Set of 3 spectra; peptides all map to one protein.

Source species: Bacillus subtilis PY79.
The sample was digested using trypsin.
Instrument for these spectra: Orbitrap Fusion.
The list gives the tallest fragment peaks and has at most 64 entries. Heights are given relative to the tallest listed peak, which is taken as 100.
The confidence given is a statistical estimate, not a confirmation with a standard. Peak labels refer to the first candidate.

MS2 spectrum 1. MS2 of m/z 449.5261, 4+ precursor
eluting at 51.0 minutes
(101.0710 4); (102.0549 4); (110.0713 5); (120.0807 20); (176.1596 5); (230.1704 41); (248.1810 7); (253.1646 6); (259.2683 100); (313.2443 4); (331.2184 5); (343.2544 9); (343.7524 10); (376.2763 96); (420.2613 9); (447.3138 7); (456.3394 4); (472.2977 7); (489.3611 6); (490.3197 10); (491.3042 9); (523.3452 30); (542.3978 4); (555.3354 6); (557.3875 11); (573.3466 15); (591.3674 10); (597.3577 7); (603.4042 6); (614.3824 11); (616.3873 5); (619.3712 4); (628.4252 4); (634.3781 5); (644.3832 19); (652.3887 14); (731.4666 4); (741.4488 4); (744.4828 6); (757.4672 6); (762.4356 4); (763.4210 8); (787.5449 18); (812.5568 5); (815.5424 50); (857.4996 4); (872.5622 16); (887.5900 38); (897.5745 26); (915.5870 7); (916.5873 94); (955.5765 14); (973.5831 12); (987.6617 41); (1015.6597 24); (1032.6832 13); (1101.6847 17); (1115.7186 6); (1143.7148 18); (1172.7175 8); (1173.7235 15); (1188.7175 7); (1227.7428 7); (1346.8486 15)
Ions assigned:
| m/z | ion |
|---|---|
| 376.2763 | y1 |
| 916.5873 | b4 |
| 815.5424 | b3 |
| 987.6617 | a5 |
| 230.1704 | tag ion |
| 523.3452 | y2 |
| 1015.6597 | b5 |
| 120.0807 | imm. F |
| 787.5449 | a3 |
| 1143.7148 | b6 |
| 652.3887 | y3 |
| 343.7524 | b2^2 |
| 763.4210 | y4-NH3 |
| 1115.7186 | a6 |
| 634.3781 | y3-H2O |
| 762.4356 | y4-H2O |
| 101.0710 | imm. Q |
| 102.0549 | imm. E |
Sequence: (tmt)-VK(tmt)ETVQEFK(tmt)
Estimated probability: 90%
Probable co-eluting peptide: (tmt)-TIIADGGIK(tmt) [z=3] - y2 489.3611, b3 557.3875, y4 603.4042, b4 628.4252, b7 857.4996

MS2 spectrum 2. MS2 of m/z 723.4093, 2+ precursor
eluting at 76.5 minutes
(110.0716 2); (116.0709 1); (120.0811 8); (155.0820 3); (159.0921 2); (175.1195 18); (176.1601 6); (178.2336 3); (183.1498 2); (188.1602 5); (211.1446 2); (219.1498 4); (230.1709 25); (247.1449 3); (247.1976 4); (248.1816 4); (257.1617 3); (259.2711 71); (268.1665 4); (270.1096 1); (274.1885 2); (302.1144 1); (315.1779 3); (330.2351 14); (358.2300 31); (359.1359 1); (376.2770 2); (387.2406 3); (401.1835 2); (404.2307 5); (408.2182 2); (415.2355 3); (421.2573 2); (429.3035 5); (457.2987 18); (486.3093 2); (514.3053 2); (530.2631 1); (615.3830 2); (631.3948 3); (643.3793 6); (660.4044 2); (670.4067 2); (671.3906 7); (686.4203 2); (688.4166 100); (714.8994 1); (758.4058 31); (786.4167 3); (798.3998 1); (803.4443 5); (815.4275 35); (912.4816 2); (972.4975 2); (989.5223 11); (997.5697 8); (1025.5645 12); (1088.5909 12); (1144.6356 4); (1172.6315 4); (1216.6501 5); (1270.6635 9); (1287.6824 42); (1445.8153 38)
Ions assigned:
| m/z | ion |
|---|---|
| 688.4166 | y6 |
| 1445.8153 | p |
| 815.4275 | b5 |
| 758.4058 | b4 |
| 358.2300 | b1 |
| 230.1709 | tag ion |
| 457.2987 | b2 |
| 175.1195 | y1 |
| 330.2351 | a1 |
| 1025.5645 | b7 |
| 1088.5909 | y9 |
| 989.5223 | y8 |
| 120.0811 | imm. F |
| 997.5697 | a7 |
| 671.3906 | y6-NH3 |
| 643.3793 | b3 |
| 404.2307 | y3-NH3 |
| 429.3035 | a2 |
| 803.4443 | y7 |
| 268.1665 | int. GPL |
| 219.1498 | int. FV-CO |
| 1172.6315 | b8 |
| 1144.6356 | a8 |
| 631.3948 | y5 |
| 257.1617 | y2-NH3 |
| 786.4167 | y7-NH3 |
| 415.2355 | int. GPLF |
| 247.1449 | int. FV |
| 155.0820 | int. GP |
| 972.4975 | y8-NH3 |
| 274.1885 | y2 |
| 912.4816 | b6 |
| 159.0921 | imm. W |
| 421.2573 | y3 |
| 401.1835 | int. VWD |
| 183.1498 | int. PL-CO |
| 615.3830 | a3 |
| 211.1446 | int. PL |
| 798.3998 | b5-NH3 |
| 302.1144 | int. WD |
| 714.8994 | p-NH3^2 |
| 359.1359 | int. WDG |
| 270.1096 | int. DGP |
Sequence: (tmt)-QVWDGPLFVR
Estimated probability: 99%

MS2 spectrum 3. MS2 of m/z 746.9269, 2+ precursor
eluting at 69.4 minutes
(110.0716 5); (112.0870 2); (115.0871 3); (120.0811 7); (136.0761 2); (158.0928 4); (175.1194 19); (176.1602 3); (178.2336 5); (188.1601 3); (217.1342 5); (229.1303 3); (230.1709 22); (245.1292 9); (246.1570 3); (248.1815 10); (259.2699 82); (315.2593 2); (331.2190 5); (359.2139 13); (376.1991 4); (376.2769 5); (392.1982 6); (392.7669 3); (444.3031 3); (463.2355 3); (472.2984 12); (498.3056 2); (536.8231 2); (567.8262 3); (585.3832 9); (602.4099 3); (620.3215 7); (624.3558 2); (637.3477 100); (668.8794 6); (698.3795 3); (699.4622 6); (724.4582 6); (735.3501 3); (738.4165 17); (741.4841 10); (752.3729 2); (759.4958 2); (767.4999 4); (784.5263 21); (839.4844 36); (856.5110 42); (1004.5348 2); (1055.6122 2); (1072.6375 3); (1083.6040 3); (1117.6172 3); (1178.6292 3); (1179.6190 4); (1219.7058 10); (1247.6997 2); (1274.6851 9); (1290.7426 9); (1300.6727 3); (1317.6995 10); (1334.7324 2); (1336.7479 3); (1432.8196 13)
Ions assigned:
| m/z | ion |
|---|---|
| 637.3477 | y5 |
| 856.5110 | b5 |
| 839.4844 | b5-NH3 |
| 230.1709 | tag ion |
| 175.1194 | y1 |
| 738.4165 | p-NH3^2 |
| 359.2139 | b1 |
| 472.2984 | b2 |
| 741.4841 | b4 |
| 1219.7058 | a8 |
| 245.1292 | int. PF |
| 585.3832 | b3 |
| 620.3215 | y5-NH3 |
| 120.0811 | imm. F |
| 392.1982 | int. PFF |
| 724.4582 | b4-NH3 |
| 217.1342 | int. PF-CO |
| 331.2190 | a1 |
| 376.1991 | y3-NH3 |
| 158.0928 | y1-NH3 |
| 1083.6040 | b7-NH3 |
| 567.8262 | y9^2 |
| 229.1303 | y2-NH3 |
| 246.1570 | y2 |
| 444.3031 | a2 |
| 1117.6172 | y9-NH3 |
| 463.2355 | int. PFFA |
| 735.3501 | y6-NH3 |
| 752.3729 | y6 |
| 1004.5348 | y8-NH3 |
| 1247.6997 | b8 |
| 624.3558 | b8^2 |
| 498.3056 | int. LLRD |
| 112.0870 | imm. R-NH3 |
Sequence: (tmt)-ELLRDPFFAR
Estimated probability: 99%

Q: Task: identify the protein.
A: NADPH dehydrogenase (namA, P54550).

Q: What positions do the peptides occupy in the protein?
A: VKETVQEFK (139-147), QVWDGPLFVR (206-215), ELLRDPFFAR (309-318).

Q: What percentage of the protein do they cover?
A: Residue count: 29 covered of 338 total (9%).